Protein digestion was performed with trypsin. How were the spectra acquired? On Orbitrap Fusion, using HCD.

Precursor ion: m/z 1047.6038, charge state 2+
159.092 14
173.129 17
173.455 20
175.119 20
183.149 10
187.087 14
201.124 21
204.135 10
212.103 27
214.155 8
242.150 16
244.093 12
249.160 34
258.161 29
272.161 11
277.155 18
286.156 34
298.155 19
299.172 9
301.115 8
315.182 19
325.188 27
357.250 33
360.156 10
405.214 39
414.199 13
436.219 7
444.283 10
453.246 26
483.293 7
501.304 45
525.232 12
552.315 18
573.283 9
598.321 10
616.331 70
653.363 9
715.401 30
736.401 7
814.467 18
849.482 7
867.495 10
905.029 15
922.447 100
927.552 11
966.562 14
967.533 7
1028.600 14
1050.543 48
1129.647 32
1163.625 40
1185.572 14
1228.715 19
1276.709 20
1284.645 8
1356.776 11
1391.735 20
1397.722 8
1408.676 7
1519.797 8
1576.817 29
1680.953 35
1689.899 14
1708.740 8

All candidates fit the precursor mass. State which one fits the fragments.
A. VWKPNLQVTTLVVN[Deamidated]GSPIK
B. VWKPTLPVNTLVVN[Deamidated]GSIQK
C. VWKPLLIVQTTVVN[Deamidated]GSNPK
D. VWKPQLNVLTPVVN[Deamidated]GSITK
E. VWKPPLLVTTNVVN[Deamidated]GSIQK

Pick A, VWKPNLQVTTLVVN[Deamidated]GSPIK.

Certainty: confident
Fragment matches: y(3) (357.250), y(4) (444.283), y(5) (501.304), y(6) (616.331), y(7) (715.401), y(8) (814.467), y(9) (927.552), y(10) (1028.600), y(11) (1129.647), y(12) (1228.715), y(13) (1356.776), y(16) (1680.953), y(17)++ (905.029), b(2) (286.156), y(5)-H2O (483.293), y(6)-H2O (598.321), a(2) (258.161), internal PNL (325.188), internal PNLQ (453.246), internal PNLQV (552.315), internal PNLQVT (653.363), immonium W (159.092)